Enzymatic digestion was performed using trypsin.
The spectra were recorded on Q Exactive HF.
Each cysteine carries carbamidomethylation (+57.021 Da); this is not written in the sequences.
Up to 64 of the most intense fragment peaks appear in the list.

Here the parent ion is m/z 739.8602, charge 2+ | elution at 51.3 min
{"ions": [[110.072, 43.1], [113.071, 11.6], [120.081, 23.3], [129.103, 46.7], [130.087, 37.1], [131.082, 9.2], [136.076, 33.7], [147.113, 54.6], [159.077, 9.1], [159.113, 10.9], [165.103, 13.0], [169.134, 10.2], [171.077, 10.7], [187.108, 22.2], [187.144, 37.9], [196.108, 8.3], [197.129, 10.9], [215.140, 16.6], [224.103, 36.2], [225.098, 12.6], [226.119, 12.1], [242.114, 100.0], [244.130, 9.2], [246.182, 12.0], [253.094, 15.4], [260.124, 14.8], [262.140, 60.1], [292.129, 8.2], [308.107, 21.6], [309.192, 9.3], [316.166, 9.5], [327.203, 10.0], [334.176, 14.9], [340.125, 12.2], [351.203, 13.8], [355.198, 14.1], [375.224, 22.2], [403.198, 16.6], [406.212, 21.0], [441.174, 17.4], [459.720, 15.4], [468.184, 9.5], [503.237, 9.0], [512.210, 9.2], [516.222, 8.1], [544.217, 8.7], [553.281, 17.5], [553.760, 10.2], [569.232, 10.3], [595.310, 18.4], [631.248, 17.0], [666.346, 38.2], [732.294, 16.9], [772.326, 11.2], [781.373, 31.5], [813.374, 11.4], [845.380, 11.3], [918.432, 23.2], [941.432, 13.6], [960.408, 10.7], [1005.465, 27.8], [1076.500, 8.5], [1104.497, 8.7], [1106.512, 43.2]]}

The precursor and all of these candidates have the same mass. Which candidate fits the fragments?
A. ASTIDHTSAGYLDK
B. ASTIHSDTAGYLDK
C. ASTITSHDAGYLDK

The answer is C, ASTITSHDAGYLDK. Series b and y, matched ions: 12 for A, 12 for B and 17 for C.

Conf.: 99%
Peak labels:
mz,ion
110.072,H immonium
129.103,y1-H2O
130.087,y1-NH3
131.082,a2
136.076,Y immonium
147.113,y1
159.077,b2
187.144,TI-CO internal
197.129,TI-H2O internal
215.140,TI internal
225.098,SH internal
242.114,b3-H2O
244.130,y2-H2O
253.094,HD internal
260.124,b3
262.140,y2
292.129,AGY internal
334.176,GYL internal
340.125,SHD internal
355.198,b4-H2O
375.224,y3
441.174,TSHD internal
459.720,y8(2+)
503.237,y9(2+)
553.760,y10(2+)
595.310,y5
666.346,y6
781.373,y7
813.374,b8
918.432,y8
941.432,b10
1005.465,y9
1076.500,a11
1104.497,b11
1106.512,y10